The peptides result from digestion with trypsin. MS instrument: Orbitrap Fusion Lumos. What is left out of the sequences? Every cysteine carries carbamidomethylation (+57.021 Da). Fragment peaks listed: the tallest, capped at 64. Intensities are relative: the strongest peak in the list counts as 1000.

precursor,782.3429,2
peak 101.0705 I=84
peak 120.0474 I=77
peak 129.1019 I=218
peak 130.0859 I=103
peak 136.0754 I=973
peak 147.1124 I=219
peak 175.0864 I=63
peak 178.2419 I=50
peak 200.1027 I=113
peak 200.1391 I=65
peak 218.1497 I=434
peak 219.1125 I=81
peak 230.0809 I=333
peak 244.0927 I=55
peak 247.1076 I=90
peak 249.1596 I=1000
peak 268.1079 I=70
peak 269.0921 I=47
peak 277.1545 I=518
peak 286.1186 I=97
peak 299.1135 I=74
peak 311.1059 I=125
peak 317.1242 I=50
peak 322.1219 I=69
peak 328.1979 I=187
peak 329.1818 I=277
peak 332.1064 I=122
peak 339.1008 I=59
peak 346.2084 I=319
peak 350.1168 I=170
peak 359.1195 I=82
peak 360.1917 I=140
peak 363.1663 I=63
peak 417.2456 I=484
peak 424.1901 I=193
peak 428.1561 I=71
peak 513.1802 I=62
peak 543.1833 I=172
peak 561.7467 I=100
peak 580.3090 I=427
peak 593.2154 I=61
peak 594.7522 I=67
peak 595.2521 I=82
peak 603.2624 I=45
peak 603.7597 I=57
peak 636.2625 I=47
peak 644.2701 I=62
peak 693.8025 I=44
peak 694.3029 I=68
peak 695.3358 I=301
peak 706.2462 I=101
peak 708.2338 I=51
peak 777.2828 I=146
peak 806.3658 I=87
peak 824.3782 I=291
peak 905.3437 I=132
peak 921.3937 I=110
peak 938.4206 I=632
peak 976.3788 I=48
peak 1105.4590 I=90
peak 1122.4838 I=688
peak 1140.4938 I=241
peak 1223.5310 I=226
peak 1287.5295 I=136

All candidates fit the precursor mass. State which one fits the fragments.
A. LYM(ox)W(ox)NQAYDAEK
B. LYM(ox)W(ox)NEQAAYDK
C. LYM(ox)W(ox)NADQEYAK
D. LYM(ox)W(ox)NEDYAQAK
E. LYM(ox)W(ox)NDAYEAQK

D = LYM(ox)W(ox)NEDYAQAK.

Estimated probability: 90%
Peak identities: a2 at 249.1596; Imm-Y at 136.0754; y9-18 at 1122.4838; y8 at 938.4206; b2 at 277.1545; y4 at 417.2456; y2 at 218.1497; y5 at 580.3090; y3 at 346.2084; y6 at 695.3358; y7 at 824.3782; y3-17 at 329.1818; y9 at 1140.4938; y10-64 at 1223.5310; y1 at 147.1124; y1-18 at 129.1019; b3 at 424.1901; y3-18 at 328.1979; int. M(ox)W(ox) at 350.1168; b3-64 at 360.1917; y10 at 1287.5295; int. YM(ox) at 311.1059; int. AQ at 200.1027; y8-17 at 921.3937; y1-17 at 130.0859; y9-18(2+) at 561.7467; y7-18 at 806.3658; Imm-Q at 101.0705; int. NED at 359.1195; int. M(ox)W(ox)-28 at 322.1219; y2-18 at 200.1391; int. YAQ at 363.1663; int. YM(ox)W(ox) at 513.1802; y10(2+) at 644.2701; int. NE at 244.0927; int. W(ox)N at 317.1242